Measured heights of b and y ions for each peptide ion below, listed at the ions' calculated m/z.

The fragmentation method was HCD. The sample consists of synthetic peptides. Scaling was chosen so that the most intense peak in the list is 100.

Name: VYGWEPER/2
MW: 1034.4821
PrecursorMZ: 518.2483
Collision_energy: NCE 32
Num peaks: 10
175.119 6 y1
263.139 12 b2
320.160 5 b3
358.672 2 y5^2+
401.214 25 y3
468.714 2 y7^2+
530.257 15 y4
716.336 11 y5
773.358 100 y6
936.421 20 y7

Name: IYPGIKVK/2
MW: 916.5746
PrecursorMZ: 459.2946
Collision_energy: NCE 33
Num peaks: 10
147.113 7 y1
246.181 6 y2
277.155 9 b2
321.221 62 y6^2+
374.276 13 y3
402.753 4 y7^2+
487.360 5 y4
544.382 26 y5
641.434 100 y6
804.498 4 y7

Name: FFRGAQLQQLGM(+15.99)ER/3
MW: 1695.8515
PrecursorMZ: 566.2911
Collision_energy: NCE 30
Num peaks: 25
175.119 6 y1
254.613 2 y4^2+
290.156 2 b5^2+
304.162 7 y2
311.155 7 y5^2+
354.185 18 b6^2+
375.184 2 y6^2+
410.727 17 b7^2+
439.213 2 y7^2+
451.197 4 y3
451.245 5 b3
474.756 18 b8^2+
508.218 100 y4
538.785 12 b9^2+
579.304 13 b5
595.327 4 b10^2+
621.302 63 y5
701.865 3 y12^2+
707.362 93 b6
749.361 69 y6
775.399 4 y13^2+
820.446 49 b7
877.420 16 y7
948.505 26 b8
1076.564 12 b9

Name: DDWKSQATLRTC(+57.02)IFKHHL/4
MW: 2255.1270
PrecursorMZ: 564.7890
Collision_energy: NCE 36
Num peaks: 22
132.102 46 y1
136.078 33 y3^3+
231.061 24 b2
267.661 3 y4^2+
269.161 100 y2
341.195 5 y5^2+
406.220 34 y3
417.140 9 b3
534.315 15 y4
542.296 3 y13^3+
571.307 23 y14^3+
606.327 10 y9^2+
614.005 25 y15^3+
662.869 8 y10^2+
676.032 5 y16^3+
681.383 14 y5
713.393 37 y11^2+
731.841 9 b12^2+
748.911 34 y12^2+
812.941 6 y13^2+
856.457 34 y14^2+
920.504 5 y15^2+

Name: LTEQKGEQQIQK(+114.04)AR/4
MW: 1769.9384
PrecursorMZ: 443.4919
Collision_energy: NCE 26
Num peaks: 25
175.119 6 y1
215.139 22 b2
244.651 2 y3^2+
246.156 19 y2
300.671 2 b5^2+
308.680 7 y4^2+
365.222 9 y5^2+
433.909 2 y10^3+
457.733 5 b8^2+
476.595 5 y11^3+
488.294 51 y3
519.609 13 y12^3+
521.762 20 b9^2+
553.292 58 y13^3+
586.313 3 y9^2+
600.335 2 b5
616.353 100 y4
642.333 3 b11^2+
650.360 10 y10^2+
714.389 15 y11^2+
729.437 25 y5
778.911 4 y12^2+
857.495 5 y6
914.458 3 b8
1042.516 5 b9

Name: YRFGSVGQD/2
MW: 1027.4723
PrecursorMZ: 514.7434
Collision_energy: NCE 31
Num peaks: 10
134.045 20 y1
262.103 11 y2
319.125 10 y3
320.172 17 b2
384.195 4 b7^2+
524.262 8 b4
611.294 55 b5
710.362 100 b6
767.383 68 b7
895.442 15 b8

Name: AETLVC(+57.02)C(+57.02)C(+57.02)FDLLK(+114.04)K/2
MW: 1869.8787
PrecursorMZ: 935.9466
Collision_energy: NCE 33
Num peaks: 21
147.113 10 y1
201.087 44 b2
302.135 88 b3
389.251 63 y2
415.219 32 b4
502.335 35 y3
514.287 9 b5
615.419 29 y4
674.318 2 b6
679.307 14 y9^2+
728.841 5 y10^2+
730.446 19 y5
785.383 2 y11^2+
877.514 18 y6
1037.545 27 y7
1197.575 37 y8
1256.474 2 b10
1357.606 100 y9
1456.675 43 y10
1569.759 6 y11
1670.806 3 y12

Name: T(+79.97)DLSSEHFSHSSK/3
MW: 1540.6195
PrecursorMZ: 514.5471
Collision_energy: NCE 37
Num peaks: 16
147.113 37 y1
234.145 35 y2
321.177 43 y3
415.201 35 y7^2+
458.236 23 y4
479.723 8 y8^2+
523.239 26 y9^2+
545.268 53 y5
566.755 100 y10^2+
623.297 32 y11^2+
680.810 30 y12^2+
692.336 53 y6
829.395 37 y7
958.438 8 y8
1045.470 14 y9
1132.502 22 y10

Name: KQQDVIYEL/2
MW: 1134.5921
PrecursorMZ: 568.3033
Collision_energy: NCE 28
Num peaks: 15
132.102 22 y1
257.161 1 b2
261.145 11 y2
300.161 1 b5^2+
356.703 3 b6^2+
385.219 2 b3
424.208 12 y3
438.235 7 b7^2+
500.246 5 b4
502.756 3 b8^2+
537.292 2 y4
599.315 26 b5
712.399 100 b6
875.462 57 b7
1004.505 34 b8